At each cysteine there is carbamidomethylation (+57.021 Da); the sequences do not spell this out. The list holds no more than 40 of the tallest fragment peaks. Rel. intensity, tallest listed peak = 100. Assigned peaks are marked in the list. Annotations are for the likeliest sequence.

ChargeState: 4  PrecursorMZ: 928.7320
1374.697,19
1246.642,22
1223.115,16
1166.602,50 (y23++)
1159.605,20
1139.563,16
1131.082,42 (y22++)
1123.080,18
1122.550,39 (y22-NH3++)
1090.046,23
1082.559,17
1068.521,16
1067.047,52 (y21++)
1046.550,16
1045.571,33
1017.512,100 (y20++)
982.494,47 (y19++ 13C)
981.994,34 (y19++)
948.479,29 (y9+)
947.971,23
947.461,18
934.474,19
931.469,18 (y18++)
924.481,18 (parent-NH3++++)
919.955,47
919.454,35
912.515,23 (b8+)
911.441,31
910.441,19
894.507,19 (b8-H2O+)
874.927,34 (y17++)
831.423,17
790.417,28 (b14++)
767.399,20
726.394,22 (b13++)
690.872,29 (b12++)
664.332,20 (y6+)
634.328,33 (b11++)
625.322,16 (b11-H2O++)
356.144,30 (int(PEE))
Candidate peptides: {"[Acetyl]-KQSKPVTTPEEIAQVATISANGDKDIGNIISDAMK": "unlikely"}

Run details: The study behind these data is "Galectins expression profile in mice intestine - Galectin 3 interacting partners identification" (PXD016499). Biological source: Mus musculus. Recorded for this sample: strain: C57BL/6; material: jejunum enterocytes. The enzyme used for digestion was trypsin. Peptide fragmentation: HCD.